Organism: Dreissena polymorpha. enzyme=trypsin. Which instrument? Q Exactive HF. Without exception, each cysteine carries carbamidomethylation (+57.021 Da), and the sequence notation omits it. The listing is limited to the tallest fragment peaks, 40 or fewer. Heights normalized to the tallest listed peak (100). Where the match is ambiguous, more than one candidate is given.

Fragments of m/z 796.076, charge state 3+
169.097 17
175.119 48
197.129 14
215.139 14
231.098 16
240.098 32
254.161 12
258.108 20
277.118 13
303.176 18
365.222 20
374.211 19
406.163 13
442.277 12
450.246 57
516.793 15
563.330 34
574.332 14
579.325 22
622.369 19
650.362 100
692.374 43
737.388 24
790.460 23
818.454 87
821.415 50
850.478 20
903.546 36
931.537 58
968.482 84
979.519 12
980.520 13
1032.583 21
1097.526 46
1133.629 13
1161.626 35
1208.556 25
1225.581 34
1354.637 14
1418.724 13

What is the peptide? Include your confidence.
RPEPVAPALTEQEFEEIFQR, 0.99

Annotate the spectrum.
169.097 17 int. AP
175.119 48 y1
197.129 14 int. PV
215.139 14 int. LT
231.098 16 int. TE
240.098 32 int. EQ-H2O
254.161 12 b2
258.108 20 int. EQ
277.118 13 int. EF
303.176 18 y2
365.222 20 unassigned
374.211 19 b7++
406.163 13 int. EFE
442.277 12 unassigned
450.246 57 y3
516.793 15 b10++
563.330 34 y4
574.332 14 unassigned
579.325 22 b5
622.369 19 a6
650.362 100 b6
692.374 43 y5
737.388 24 unassigned
790.460 23 a8
818.454 87 b8
821.415 50 y6
850.478 20 unassigned
903.546 36 a9
931.537 58 b9
968.482 84 y7
979.519 12 unassigned
980.520 13 unassigned
1032.583 21 b10
1097.526 46 y8
1133.629 13 a11
1161.626 35 b11
1208.556 25 y9-NH3
1225.581 34 y9
1354.637 14 y10
1418.724 13 b13

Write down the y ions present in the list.
y1, y2, y3, y4, y5, y6, y7, y8, y9 and y10.

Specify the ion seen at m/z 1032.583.
m/z 1032.583 = b10; the first 10 residues (RPEPVAPALT), charge 1+.

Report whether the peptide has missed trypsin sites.
Count: 0.

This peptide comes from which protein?
Cleavage and polyadenylation specificity factor subunit 6 (DPMN_012475, A0A9D4N3H5), residues 398 to 417.